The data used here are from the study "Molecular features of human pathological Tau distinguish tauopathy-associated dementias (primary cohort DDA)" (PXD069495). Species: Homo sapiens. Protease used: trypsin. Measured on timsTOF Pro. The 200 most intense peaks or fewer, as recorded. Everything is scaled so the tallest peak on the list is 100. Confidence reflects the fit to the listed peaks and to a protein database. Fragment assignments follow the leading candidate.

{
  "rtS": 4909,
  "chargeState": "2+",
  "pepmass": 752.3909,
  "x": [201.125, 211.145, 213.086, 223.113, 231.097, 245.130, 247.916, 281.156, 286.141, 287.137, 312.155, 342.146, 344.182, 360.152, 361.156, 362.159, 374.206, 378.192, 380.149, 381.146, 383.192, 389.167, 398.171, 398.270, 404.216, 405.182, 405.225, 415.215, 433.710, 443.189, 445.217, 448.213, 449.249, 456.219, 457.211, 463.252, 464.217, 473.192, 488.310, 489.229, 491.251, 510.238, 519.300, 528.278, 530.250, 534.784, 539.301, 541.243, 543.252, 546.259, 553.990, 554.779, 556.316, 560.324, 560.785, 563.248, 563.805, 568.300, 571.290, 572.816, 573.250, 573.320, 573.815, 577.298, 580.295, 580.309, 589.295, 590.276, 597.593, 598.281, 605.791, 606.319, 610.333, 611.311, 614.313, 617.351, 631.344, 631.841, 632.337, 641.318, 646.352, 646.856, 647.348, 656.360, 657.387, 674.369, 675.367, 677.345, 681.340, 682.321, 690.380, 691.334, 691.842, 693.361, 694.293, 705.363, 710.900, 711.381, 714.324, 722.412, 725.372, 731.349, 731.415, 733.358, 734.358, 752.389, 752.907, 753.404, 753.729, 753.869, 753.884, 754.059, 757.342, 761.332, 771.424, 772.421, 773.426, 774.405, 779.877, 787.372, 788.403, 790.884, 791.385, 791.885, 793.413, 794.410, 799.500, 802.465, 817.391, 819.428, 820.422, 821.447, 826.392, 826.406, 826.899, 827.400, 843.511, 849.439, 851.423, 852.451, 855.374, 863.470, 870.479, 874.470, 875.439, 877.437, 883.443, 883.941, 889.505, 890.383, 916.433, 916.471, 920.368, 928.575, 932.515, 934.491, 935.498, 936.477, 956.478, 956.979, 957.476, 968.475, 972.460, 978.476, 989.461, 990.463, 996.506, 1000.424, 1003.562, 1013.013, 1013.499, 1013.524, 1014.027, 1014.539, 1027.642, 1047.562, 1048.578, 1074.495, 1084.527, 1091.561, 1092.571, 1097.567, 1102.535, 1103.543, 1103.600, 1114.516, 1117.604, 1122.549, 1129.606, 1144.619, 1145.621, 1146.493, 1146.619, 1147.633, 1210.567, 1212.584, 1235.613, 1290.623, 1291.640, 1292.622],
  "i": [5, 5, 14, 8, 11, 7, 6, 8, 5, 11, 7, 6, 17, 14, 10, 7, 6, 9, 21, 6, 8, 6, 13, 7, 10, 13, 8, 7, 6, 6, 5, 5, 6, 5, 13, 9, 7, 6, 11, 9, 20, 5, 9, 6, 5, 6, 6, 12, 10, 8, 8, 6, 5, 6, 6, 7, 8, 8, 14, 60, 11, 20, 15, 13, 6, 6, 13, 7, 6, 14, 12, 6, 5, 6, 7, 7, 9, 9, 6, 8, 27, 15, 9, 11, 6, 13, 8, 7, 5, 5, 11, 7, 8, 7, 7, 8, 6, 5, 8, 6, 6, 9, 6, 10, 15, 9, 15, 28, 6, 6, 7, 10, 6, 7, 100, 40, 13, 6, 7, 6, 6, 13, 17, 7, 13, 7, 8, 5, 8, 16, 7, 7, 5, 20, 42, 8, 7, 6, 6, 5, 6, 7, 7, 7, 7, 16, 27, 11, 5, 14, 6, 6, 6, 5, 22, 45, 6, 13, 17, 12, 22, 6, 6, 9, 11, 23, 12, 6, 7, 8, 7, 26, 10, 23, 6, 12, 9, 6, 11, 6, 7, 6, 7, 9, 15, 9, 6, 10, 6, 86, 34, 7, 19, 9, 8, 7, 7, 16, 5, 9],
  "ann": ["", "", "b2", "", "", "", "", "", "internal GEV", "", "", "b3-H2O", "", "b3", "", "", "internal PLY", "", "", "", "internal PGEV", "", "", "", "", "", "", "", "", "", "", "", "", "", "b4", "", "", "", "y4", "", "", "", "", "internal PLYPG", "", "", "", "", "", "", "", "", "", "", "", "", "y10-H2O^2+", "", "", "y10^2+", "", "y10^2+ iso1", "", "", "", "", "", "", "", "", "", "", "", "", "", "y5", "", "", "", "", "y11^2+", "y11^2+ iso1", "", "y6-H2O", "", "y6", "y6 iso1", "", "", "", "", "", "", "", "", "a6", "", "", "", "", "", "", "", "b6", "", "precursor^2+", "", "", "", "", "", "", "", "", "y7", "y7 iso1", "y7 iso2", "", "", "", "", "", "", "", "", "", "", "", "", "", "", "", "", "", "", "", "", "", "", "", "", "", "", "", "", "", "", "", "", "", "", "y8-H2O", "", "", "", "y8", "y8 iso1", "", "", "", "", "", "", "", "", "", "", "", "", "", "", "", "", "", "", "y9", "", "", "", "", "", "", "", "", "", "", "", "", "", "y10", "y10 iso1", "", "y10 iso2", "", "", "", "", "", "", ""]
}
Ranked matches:
* DPFPLYPGEVLEK (99%)
Error: +1.0 ppm; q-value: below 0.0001; Protein: Major vault protein (MVP, Q14764); Observed mass: 1502.767 Da; Termini: one end was not made by the enzyme; Order not fixed by the main ion series: D1-P2, V10-K13